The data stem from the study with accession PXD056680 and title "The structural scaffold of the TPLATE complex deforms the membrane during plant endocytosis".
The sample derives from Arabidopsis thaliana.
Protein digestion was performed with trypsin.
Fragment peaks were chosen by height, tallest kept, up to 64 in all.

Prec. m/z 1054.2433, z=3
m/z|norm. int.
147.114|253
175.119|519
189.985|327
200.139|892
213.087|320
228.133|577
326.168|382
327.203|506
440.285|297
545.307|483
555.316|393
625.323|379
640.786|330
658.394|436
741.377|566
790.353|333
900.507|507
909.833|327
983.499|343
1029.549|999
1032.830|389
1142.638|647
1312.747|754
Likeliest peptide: (cam)-AVVLDEGLEPDLIADIQGLLEELIEAGLR [40%]
Precursor neutral mass: 3159.708 Da
Peak identities:
y1 175.119
a2 200.139
int PD 213.087
b2 228.133
int PDL 326.168
b3 327.203
b4 440.285
y5 545.307
b5 555.316
int PDLIAD 625.323
y6 658.394
b7 741.377
y8 900.507
b9 983.499
y9 1029.549
y10 1142.638
y12 1312.747